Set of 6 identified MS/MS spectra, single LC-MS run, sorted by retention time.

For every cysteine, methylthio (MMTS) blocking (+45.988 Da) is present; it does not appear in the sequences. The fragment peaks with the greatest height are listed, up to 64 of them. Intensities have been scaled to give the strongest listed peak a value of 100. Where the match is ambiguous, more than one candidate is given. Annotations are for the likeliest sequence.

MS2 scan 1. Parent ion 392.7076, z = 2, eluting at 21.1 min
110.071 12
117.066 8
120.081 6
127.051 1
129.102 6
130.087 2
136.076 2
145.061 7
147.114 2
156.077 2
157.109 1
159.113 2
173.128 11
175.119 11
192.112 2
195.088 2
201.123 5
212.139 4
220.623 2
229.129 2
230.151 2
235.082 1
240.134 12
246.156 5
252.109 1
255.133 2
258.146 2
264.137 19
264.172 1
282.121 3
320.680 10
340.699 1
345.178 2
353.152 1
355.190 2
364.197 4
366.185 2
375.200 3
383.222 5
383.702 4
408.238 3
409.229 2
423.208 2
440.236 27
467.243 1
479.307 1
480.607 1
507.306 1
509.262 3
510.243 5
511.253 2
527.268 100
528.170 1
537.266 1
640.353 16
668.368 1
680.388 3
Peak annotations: 110.071 [Imm-H], 117.066 [a2], 127.051 [b2-H2O], 145.061 [b2], 157.109 [y1-H2O], 173.128 [internal LS-CO], 175.119 [y1], 195.088 [internal GH], 201.123 [internal LS], 220.623 [y4(2+)], 230.151 [a3], 240.134 [b3-H2O], 255.133 [y5-H2O(2+)], 258.146 [b3], 264.137 [y5(2+)], 320.680 [y6(2+)], 345.178 [b4], 383.702 [p-H2O(2+)], 423.208 [y4-NH3], 440.236 [y4], 509.262 [y5-H2O], 510.243 [y5-NH3], 527.268 [y5], 640.353 [y6]
Assignment: SGLSAGHR 85%

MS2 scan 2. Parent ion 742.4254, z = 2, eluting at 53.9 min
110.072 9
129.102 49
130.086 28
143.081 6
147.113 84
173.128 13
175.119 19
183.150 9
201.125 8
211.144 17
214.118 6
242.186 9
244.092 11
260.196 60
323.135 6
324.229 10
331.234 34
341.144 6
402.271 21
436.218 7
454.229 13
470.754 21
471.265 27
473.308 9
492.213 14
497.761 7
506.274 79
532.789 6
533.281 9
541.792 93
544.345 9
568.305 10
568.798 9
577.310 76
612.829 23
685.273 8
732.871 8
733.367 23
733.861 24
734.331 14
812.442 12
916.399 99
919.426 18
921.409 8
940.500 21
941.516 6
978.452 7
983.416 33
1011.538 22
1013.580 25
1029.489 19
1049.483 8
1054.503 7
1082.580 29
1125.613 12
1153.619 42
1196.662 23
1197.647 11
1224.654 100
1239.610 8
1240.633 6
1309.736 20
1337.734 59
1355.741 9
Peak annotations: 129.102 [y1-H2O], 130.086 [y1-NH3], 143.081 [internal AA], 147.113 [y1], 173.128 [a2], 201.125 [b2], 214.118 [internal AAA], 242.186 [y2-H2O], 260.196 [y2], 331.234 [y3], 402.271 [y4], 470.754 [b8(2+)], 471.265 [b4], 473.308 [y5], 497.761 [b9-NH3(2+)], 506.274 [b9(2+)], 532.789 [b10-H2O(2+)], 533.281 [b10-NH3(2+)], 541.792 [b10(2+)], 544.345 [y6], 568.305 [b11-H2O(2+)], 568.798 [b11-NH3(2+)], 577.310 [b11(2+)], 612.829 [b12(2+)], 812.442 [b7], 940.500 [b8], 1011.538 [b9], 1013.580 [y10], 1082.580 [b10], 1125.613 [a11], 1153.619 [b11], 1196.662 [a12], 1224.654 [b12], 1309.736 [a13], 1337.734 [b13]
Assignment: SINRPMLQAAAALK 99%
Looks chimeric with: ENPLLPEEEEQR, 2+, precursor 741.86. Ions: 175.119 [y1], 244.092 [b2], 341.144 [b3], 454.229 [b4], 916.399 [y7], 1029.489 [y8]

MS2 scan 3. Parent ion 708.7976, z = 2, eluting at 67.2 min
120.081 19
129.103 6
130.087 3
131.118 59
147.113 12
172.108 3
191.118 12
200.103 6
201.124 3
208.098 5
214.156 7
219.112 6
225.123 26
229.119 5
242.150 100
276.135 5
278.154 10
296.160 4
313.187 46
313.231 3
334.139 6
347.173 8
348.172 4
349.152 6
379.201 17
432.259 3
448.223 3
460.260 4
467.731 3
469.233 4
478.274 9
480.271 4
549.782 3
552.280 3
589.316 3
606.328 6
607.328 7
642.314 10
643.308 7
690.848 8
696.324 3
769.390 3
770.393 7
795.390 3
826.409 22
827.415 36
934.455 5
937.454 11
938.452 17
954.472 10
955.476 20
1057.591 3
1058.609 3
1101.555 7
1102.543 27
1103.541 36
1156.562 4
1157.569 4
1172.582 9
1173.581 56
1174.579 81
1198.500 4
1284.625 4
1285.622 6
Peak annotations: 120.081 [Imm-F], 129.103 [y1-H2O], 130.087 [y1-NH3], 147.113 [y1], 191.118 [a2], 201.124 [y2-NH3], 219.112 [b2], 334.139 [b3], 467.731 [y8(2+)], 478.274 [y4], 934.455 [y8]
Assignment: AFDCPETEYPAK 90%
Looks chimeric with: LQAFQGYQVTMK, 2+, precursor 707.36. Ions: 242.150 [b2], 278.154 [y2], 313.187 [b3], 379.201 [y3], 606.328 [y5], 769.390 [y6], 826.409 [y7], 954.472 [y8], 1172.582 [y10]

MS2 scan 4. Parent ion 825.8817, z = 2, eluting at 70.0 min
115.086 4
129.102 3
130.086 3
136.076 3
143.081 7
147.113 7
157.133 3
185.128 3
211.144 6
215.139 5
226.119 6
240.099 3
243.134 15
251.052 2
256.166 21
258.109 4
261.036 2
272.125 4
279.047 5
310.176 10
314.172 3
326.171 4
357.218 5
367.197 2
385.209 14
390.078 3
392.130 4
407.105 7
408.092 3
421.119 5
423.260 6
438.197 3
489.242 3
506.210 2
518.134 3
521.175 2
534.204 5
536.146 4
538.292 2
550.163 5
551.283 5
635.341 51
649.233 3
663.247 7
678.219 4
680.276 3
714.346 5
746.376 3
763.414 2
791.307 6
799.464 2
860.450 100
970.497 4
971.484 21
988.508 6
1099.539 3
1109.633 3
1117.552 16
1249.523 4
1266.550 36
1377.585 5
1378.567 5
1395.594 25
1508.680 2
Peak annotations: 115.086 [a2], 129.102 [y1-H2O], 130.086 [y1-NH3], 136.076 [Imm-Y], 143.081 [b2], 147.113 [y1], 157.133 [internal AI-CO], 185.128 [internal AI], 215.139 [internal IE-CO], 226.119 [internal QP], 240.099 [internal EQ-H2O], 243.134 [internal IE], 251.052 [internal EC-CO], 256.166 [b3], 258.109 [internal EQ], 261.036 [internal EC-H2O], 279.047 [internal EC], 310.176 [y2], 314.172 [internal AIE], 326.171 [internal PDL], 367.197 [b4-H2O], 385.209 [b4], 390.078 [internal ECE-H2O], 392.130 [internal IEC], 407.105 [internal CEQ], 408.092 [internal ECE], 423.260 [y3], 438.197 [internal PQPD], 506.210 [a5], 521.175 [internal IECE], 534.204 [b5], 536.146 [internal ECEQ], 538.292 [y4], 551.283 [internal PQPDL], 635.341 [y5], 663.247 [b6], 714.346 [internal PQPDLY], 746.376 [y6-NH3], 791.307 [b7], 860.450 [y7], 970.497 [y8-H2O], 971.484 [y8-NH3], 988.508 [y8], 1099.539 [y9-H2O], 1117.552 [y9], 1249.523 [y10-NH3], 1266.550 [y10], 1377.585 [y11-H2O], 1378.567 [y11-NH3], 1395.594 [y11], 1508.680 [y12]
Assignment: AAIECEQPQPDLYK 99%

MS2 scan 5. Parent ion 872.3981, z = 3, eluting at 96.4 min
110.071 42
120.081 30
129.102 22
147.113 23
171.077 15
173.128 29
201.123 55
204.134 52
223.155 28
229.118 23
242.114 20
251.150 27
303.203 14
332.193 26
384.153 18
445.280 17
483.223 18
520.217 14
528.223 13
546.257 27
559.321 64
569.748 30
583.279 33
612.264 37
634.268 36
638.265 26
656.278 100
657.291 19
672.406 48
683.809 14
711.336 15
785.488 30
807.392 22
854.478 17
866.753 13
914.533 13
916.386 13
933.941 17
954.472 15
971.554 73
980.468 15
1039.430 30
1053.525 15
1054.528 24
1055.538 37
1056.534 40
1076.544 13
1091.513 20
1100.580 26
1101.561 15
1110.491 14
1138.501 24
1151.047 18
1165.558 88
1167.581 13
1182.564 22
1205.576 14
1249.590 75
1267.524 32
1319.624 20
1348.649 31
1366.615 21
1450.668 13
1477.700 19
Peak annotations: 110.071 [Imm-H], 120.081 [Imm-F], 129.102 [y1-H2O], 147.113 [y1], 201.123 [internal VE-CO], 204.134 [y2], 229.118 [internal VE], 332.193 [y3], 384.153 [internal PGDN], 445.280 [y4], 483.223 [internal PGDNV], 520.217 [b9(2+)], 528.223 [b4], 559.321 [y5], 569.748 [b10(2+)], 612.264 [internal PGDNVE], 634.268 [b11(2+)], 638.265 [b5-H2O], 656.278 [b5], 672.406 [y6], 683.809 [b12(2+)], 785.488 [y7], 914.533 [y8], 971.554 [y9], 980.468 [y18(2+)], 1039.430 [b9], 1100.580 [y10], 1110.491 [a10], 1138.501 [b10], 1249.590 [y11], 1267.524 [b11], 1348.649 [y12], 1366.615 [b12], 1477.700 [y13]
Assignment: EHNFQPGDNVEVCEGELINLQGK 99%

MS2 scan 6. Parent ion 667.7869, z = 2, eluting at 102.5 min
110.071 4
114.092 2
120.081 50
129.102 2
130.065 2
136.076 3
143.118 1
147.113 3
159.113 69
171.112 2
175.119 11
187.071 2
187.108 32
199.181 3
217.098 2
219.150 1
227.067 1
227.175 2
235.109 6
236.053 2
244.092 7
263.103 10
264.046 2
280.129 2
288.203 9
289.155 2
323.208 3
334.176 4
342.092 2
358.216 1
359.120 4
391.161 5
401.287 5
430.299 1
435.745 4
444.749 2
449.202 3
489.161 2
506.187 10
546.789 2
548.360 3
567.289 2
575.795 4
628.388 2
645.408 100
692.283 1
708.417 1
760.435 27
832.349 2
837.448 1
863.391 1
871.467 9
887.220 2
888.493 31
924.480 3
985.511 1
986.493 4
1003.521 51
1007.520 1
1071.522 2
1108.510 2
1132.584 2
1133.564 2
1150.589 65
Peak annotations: 120.081 [Imm-F], 129.102 [y1-H2O], 147.113 [y1], 236.053 [a2], 264.046 [b2], 430.299 [y4], 708.417 [y6], 837.448 [y7], 924.480 [y8], 1007.520 [y9-CH4SO], 1071.522 [y9]
Assignment: NCM(ox)SEFMGLIK 90%

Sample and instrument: The sample comes from Rattus norvegicus. The study asks how a spontaneous nonsense mutation in the Tuft1 gene, found in the BXH6 recombinant inbred rat strain, affects glucose and lipid metabolism. Liver proteomes of four wild-type and four Tuft1 mutant BXH6 rats were compared by label-free DDA proteomics. Conditions of this sample: strain: BXH6 recombinant inbred; material: liver; genotype: wild type. Proteolytic enzyme: trypsin. Instrument and fragmentation method: Orbitrap Exploris 480, HCD.